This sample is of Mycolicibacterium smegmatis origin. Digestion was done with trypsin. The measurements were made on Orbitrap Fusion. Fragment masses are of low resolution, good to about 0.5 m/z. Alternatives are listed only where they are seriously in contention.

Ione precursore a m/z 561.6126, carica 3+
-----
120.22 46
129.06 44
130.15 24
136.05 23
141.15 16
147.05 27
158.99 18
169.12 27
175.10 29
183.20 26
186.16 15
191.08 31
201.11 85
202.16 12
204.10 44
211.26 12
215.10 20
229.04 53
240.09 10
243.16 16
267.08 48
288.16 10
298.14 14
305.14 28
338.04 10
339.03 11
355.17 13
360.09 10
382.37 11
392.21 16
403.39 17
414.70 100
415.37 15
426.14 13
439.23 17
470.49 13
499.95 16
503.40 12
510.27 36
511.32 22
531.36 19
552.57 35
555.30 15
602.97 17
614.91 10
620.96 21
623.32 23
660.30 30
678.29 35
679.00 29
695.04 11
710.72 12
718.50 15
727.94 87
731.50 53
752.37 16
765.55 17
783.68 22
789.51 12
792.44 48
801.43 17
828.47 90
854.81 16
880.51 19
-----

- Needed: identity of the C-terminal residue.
  It is lysine (K).

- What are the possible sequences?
  VEVDSDRVEVYSTGK
How sure: confident

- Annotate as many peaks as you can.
  129.06 -> y(1)-H2O, 136.05 -> imm. Y, 147.05 -> y(1), 201.11 -> a(2), 204.10 -> y(2), 229.04 -> b(2), 305.14 -> y(3), 392.21 -> y(4) or y(7)^2, 555.30 -> y(5), 620.96 -> y(11)^2, 678.29 -> y(12)^2, 727.94 -> y(13)^2, 731.50 -> b(13)-H2O^2, 792.44 -> y(14)^2, 801.43 -> b(7)

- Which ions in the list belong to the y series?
  y1, y2, y3, y5, y11, y12, y13 and y14.

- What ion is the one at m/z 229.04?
  The m/z 229.04 peak is b(2), meaning the first 2 residues (VE), charge 1+.